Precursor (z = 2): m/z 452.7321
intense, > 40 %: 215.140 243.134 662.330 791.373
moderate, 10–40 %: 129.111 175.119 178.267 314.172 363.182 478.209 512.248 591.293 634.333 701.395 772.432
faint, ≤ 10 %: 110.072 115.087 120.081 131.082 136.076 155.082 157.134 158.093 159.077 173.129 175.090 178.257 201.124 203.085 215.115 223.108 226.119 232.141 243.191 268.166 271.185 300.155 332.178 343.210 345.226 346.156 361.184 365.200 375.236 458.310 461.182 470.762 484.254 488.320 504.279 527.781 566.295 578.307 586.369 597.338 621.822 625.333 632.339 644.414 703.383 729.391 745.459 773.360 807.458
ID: IEAIDMGR (90%) / LEAIDMGR (10%)
Modified residues: none
Molecular formula: C37H65N11O13S
Mass error: +1.4 ppm
Intensity explained: 57%
Bond coverage: 7 of 7
Protein match: UPF0262 protein RHE_CH00582 (RHE_CH00582, Q2KCN7)
Measured neutral mass: 903.450 Da
Order taken from the database: none
What each peak is under the best match: y(1) = 175.119, y(2) = 232.141, y(3) = 363.182, y(4) = 478.209, y(5) = 591.293, y(6) = 662.330, y(7) = 791.373, b(2) = 243.134, b(3) = 314.172, y(1)-NH3 = 158.093, y(2)-NH3 = 215.115, y(3)-NH3 = 346.156, y(4)-NH3 = 461.182, y(7)-H2O = 773.360, a(2) = 215.140, int(AID) = 300.155

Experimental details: Species: Rhizobium etli CFN 42. The sample: strain: CFN42; material: free-living cells; setting: free-living culture; time: 6 h growth; medium: minimal medium with ammonium chloride and succinate. The digestion used trypsin. Data were collected with HCD fragmentation on LTQ.